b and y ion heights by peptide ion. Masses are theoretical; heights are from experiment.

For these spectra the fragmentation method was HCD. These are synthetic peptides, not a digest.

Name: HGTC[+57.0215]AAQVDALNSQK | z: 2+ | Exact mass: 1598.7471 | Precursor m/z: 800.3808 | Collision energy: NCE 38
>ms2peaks
	147.113(23%) (y1)
	195.088(100%) (b2)
	275.171(11%) (y2)
	296.135(17%) (b3)
	362.203(35%) (y3)
	363.653(13%) (b7^2)
	413.187(8%) (b8^2)
	456.166(12%) (b4)
	470.701(5%) (b9^2)
	476.246(31%) (y4)
	506.219(3%) (b10^2)
	527.203(23%) (b5)
	589.330(15%) (y5)
	598.240(36%) (b6)
	660.367(24%) (y6)
	726.299(43%) (b7)
	775.394(16%) (y7)
	825.367(16%) (b8)
	874.463(10%) (y8)
	940.394(35%) (b9)
	1002.521(4%) (y9)
	1011.431(37%) (b10)
	1073.559(8%) (y10)
	1124.515(11%) (b11)
	1144.596(2%) (y11)
	1238.558(3%) (b12)
END

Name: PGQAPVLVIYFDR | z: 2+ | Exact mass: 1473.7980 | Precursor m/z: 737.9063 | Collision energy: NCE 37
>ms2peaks
	155.081(10%) (b2)
	175.119(25%) (y1)
	283.140(77%) (b3)
	290.146(1%) (y2)
	354.177(19%) (b4)
	437.214(3%) (y3)
	451.230(1%) (b5)
	550.298(2%) (b6)
	600.278(10%) (y4)
	713.362(12%) (y5)
	812.430(17%) (y6)
	925.514(19%) (y7)
	1024.583(9%) (y8)
	1121.635(100%) (y9)
	1192.672(22%) (y10)
	1320.731(3%) (y11)
	1377.753(12%) (y12)
END

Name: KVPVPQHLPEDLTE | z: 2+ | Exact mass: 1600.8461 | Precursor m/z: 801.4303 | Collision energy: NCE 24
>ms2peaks
	148.060(7%) (y1)
	228.171(40%) (b2)
	249.108(27%) (y2)
	362.192(5%) (y3)
	424.292(39%) (b4)
	450.277(2%) (b8^2)
	477.219(3%) (y4)
	563.324(4%) (b10^2)
	589.788(17%) (y10^2)
	620.838(25%) (b11^2)
	649.403(5%) (b6)
	677.380(56%) (b12^2)
	687.849(100%) (y12^2)
	703.314(57%) (y6)
	727.904(81%) (b13^2)
	737.383(12%) (y13^2)
	786.462(11%) (b7)
	816.399(10%) (y7)
	899.546(44%) (b8)
	953.457(6%) (y8)
	1125.641(4%) (b10)
	1178.569(58%) (y10)
	1240.668(5%) (b11)
	1353.753(7%) (b12)
	1374.690(41%) (y12)
	1473.758(3%) (y13)
END

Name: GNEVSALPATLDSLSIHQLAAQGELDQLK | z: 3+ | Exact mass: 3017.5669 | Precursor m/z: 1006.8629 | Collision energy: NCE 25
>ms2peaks
	147.113(1%) (y1)
	172.072(22%) (b2)
	260.197(2%) (y2)
	301.114(79%) (b3)
	388.255(10%) (y3)
	400.183(28%) (b4)
	487.215(8%) (b5)
	501.267(1%) (y9^2)
	503.282(3%) (y4)
	558.252(22%) (b6)
	616.366(4%) (y5)
	671.336(34%) (b7)
	725.886(2%) (y13^2)
	745.409(1%) (y6)
	768.389(2%) (b8)
	802.430(6%) (y7)
	825.944(1%) (y15^2)
	839.426(1%) (b9)
	882.486(1%) (y16^2)
	926.002(3%) (y17^2)
	930.489(3%) (y8)
	940.473(2%) (b10)
	983.516(2%) (y18^2)
	1001.526(11%) (y9)
	1040.058(2%) (y19^2)
	1053.557(1%) (b11)
	1072.563(4%) (y10)
	1090.582(3%) (y20^2)
	1126.100(2%) (y21^2)
	1174.626(100%) (y22^2)
	1185.647(3%) (y11)
	1231.168(13%) (y23^2)
	1266.687(6%) (y24^2)
	1310.203(18%) (y25^2)
	1313.706(2%) (y12)
	1359.737(3%) (y26^2)
	1450.765(4%) (y13)
	1563.849(1%) (y14)
	1650.881(1%) (y15)
END

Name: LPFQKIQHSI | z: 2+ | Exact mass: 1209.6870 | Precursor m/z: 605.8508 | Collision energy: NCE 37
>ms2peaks
	110.071(70%) (H immonium)
	132.102(14%) (y1)
	211.144(69%) (b2)
	219.134(41%) (y2)
	356.193(100%) (y3)
	484.251(54%) (y4)
	486.271(13%) (b4)
	500.782(21%) (y8^2)
	540.303(22%) (b9^2)
	549.309(50%) (y9^2)
	597.336(37%) (y5)
	614.366(26%) (b5)
	725.430(68%) (y6)
	853.489(27%) (y7)
	1000.557(79%) (y8)
	1097.610(19%) (y9)
END

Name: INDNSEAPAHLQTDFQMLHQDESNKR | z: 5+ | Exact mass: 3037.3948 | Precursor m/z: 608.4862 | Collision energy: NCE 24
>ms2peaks
	175.119(4%) (y1)
	228.134(37%) (b2)
	252.648(4%) (y4^2)
	317.169(9%) (y5^2)
	338.497(1%) (y8^3)
	343.161(13%) (b3)
	376.191(1%) (y9^3)
	417.257(1%) (y3)
	419.872(2%) (y10^3)
	438.712(2%) (y7^2)
	457.204(6%) (b4)
	462.558(1%) (y11^3)
	504.289(2%) (y4)
	507.242(20%) (y8^2)
	511.581(10%) (y12^3)
	525.236(2%) (b10^2)
	544.236(5%) (b5)
	563.784(16%) (y9^2)
	581.778(1%) (b11^2)
	583.606(3%) (y14^3)
	626.292(2%) (y15^3)
	629.304(30%) (y10^2)
	633.331(3%) (y5)
	645.807(1%) (b12^2)
	663.986(3%) (y16^3)
	673.279(7%) (b6)
	693.333(12%) (y11^2)
	709.673(10%) (y17^3)
	733.352(6%) (y18^3)
	744.316(1%) (b7)
	748.358(3%) (y6)
	753.845(8%) (b14^2)
	765.703(99%) (y19^3)
	766.867(14%) (y12^2)
	789.382(100%) (y20^3)
	802.698(2%) (b21^3)
	824.381(6%) (y13^2)
	827.379(7%) (b15^2)
	832.396(28%) (y21^3)
	861.407(48%) (y22^3)
	874.905(11%) (y14^2)
	876.417(7%) (y7)
	891.408(2%) (b16^2)
	899.421(14%) (y23^3)
	937.763(3%) (y24^3)
	938.934(6%) (y15^2)
	956.928(1%) (b17^2)
	995.476(4%) (y16^2)
	1013.470(3%) (b18^2)
	1013.476(3%) (y8)
	1049.465(1%) (b10)
	1064.005(1%) (y17^2)
	1148.050(2%) (y19^2)
END

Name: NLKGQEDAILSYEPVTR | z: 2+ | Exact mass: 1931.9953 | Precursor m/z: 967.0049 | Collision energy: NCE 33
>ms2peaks
	175.119(23%) (y1)
	228.134(25%) (b2)
	276.167(5%) (y2)
	356.229(5%) (b3)
	413.251(18%) (b4)
	472.288(71%) (y4)
	541.309(15%) (b5)
	601.330(20%) (y5)
	670.352(7%) (b6)
	764.394(22%) (y6)
	785.379(8%) (b7)
	851.426(77%) (y7)
	853.441(100%) (y15^2)
	856.416(8%) (b8)
	909.983(7%) (y16^2)
	964.510(86%) (y8)
	969.500(15%) (b9)
	1077.594(41%) (y9)
	1148.631(49%) (y10)
	1263.658(29%) (y11)
	1392.701(33%) (y12)
	1520.759(15%) (y13)
	1577.781(75%) (y14)
END

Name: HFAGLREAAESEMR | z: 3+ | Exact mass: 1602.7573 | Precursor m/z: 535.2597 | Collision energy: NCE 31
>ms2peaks
	175.119(17%) (y1)
	218.105(1%) (y3^2)
	285.135(27%) (b2)
	306.159(26%) (y2)
	341.693(1%) (b6^2)
	356.172(1%) (b3)
	413.193(1%) (b4)
	435.202(1%) (y3)
	441.733(1%) (b8^2)
	522.234(6%) (y4)
	526.277(5%) (b5)
	539.751(1%) (y9^2)
	541.773(2%) (b10^2)
	585.289(3%) (b11^2)
	596.293(1%) (y10^2)
	624.804(14%) (y11^2)
	649.810(7%) (b12^2)
	660.322(86%) (y12^2)
	722.314(4%) (y6)
	733.856(100%) (y13^2)
	793.351(1%) (y7)
	922.393(3%) (y8)
END

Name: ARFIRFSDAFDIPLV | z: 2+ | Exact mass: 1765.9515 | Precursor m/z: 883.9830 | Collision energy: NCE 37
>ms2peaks
	228.146(2%) (b2)
	231.170(6%) (y2)
	328.223(10%) (y3)
	497.267(27%) (b8^2)
	532.785(1%) (b9^2)
	606.320(3%) (b10^2)
	663.833(100%) (b11^2)
	720.375(4%) (b12^2)
	768.902(3%) (b13^2)
	825.444(1%) (b14^2)
	976.499(6%) (y9)
	993.526(3%) (b8)
	1326.659(3%) (b11)
END

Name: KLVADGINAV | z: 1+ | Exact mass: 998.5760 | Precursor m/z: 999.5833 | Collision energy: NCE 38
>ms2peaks
	242.186(32%) (b2)
	303.166(20%) (y3)
	341.255(82%) (b3)
	412.292(100%) (b4)
	527.319(61%) (b5)
	584.340(46%) (b6)
	697.424(46%) (b7)
END

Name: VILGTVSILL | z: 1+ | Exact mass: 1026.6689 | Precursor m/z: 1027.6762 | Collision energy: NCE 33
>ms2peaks
	213.160(100%) (b2)
	245.186(26%) (y2)
	326.244(41%) (b3)
	484.313(47%) (b5)
	670.413(39%) (b7)
END